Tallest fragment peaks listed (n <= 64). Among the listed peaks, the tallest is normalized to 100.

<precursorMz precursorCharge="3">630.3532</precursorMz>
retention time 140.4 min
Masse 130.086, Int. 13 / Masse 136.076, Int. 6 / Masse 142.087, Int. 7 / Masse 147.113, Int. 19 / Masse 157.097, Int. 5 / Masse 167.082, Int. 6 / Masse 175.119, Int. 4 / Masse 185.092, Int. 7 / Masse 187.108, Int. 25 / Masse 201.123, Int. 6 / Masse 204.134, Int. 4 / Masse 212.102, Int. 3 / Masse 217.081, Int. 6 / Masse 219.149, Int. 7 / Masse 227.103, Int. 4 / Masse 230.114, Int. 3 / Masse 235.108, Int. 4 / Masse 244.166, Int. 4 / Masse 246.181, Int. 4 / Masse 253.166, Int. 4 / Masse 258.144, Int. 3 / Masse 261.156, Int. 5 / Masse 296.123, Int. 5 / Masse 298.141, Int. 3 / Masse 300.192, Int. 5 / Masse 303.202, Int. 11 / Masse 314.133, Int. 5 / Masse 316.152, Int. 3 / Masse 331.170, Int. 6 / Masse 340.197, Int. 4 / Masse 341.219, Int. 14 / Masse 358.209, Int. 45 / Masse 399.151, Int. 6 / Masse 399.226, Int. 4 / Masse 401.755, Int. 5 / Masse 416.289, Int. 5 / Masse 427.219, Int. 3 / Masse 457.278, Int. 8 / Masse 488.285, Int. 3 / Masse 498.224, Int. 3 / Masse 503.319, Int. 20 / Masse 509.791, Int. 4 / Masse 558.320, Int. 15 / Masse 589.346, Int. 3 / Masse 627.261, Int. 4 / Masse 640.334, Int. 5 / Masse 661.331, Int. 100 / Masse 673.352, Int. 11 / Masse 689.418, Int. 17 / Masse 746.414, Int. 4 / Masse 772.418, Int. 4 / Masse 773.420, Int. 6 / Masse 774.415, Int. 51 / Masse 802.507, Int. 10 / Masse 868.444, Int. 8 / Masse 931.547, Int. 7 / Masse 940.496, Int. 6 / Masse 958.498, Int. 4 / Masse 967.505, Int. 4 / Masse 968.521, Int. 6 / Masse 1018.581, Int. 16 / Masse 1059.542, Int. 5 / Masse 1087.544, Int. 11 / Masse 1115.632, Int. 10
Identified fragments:
mz,ion
147.113,y1
246.181,y2
303.202,y3
416.289,y4
503.319,y5
689.418,y6
802.507,y7
401.755,y7²⁺
931.547,y8
1018.581,y9
509.791,y9²⁺
1115.632,y10
558.320,y10²⁺
661.331,b5
331.170,b5²⁺
774.415,b6
958.498,b8
1087.544,b9
130.086,y1-NH3
253.166,b2-NH3
940.496,b8-H2O
1059.542,a9
157.097,int. GV
167.082,int. PS-H2O
185.092,int. PS
201.123,int. SI
217.081,int. SE
258.144,int. SIG
296.123,int. PSE-H2O
300.192,int. LK(cm)
314.133,int. PSE
427.219,int. LPSE
Rank 1: LREFDLPSELK(cm)SIGVK [75%]

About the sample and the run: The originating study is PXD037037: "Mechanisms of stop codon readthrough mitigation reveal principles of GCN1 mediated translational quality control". Species in the dataset: Caenorhabditis elegans and Homo sapiens. The sample was digested using trypsin. Recorded with HCD fragmentation (instrument: Q Exactive HF).